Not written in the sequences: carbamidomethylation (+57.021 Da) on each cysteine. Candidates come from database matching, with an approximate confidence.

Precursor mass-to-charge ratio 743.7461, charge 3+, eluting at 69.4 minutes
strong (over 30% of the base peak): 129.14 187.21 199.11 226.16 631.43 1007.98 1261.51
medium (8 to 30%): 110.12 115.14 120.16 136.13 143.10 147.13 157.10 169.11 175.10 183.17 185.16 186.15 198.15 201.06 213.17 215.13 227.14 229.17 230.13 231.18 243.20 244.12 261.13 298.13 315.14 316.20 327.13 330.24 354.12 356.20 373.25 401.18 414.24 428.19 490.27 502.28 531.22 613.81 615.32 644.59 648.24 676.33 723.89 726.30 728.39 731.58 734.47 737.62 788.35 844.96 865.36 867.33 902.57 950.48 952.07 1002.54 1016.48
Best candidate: PQTTLLEGKPLADHLLEPTR
Probability correct: 0.99
Next best: nothing close
Molecular formula: C99H165N27O31
Explained intensity: 42%
Bond coverage: 13 of 19
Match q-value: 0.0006
Observed mass: 2228.216 Da
Peptide ends: one end was not made by the enzyme
Peak identities: 175.10 (y1) | 373.25 (y3) | 187.21 (y3^2+) | 502.28 (y4) | 615.32 (y5) | 728.39 (y6) | 865.36 (y7) | 1261.51 (y11) | 631.43 (y11^2+) | 723.89 (y13^2+) | 788.35 (y14^2+) | 844.96 (y15^2+) | 952.07 (y17^2+) | 1002.54 (y18^2+) | 226.16 (b2) | 327.13 (b3) | 428.19 (b4) | 157.10 (y1-18) | 356.20 (y3-17) | 950.48 (b9-18) | 198.15 (a2) | 110.12 (imm(H))

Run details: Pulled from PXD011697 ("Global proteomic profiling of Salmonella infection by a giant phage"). Biological source: Salmonella phage SPN3US. The sample: material: cells; medium: M9CA medium with glucose. The proteins were cleaved with trypsin. Instrument used: Orbitrap Fusion Lumos. Fragments were measured at unit resolution, so match them within 0.5 m/z.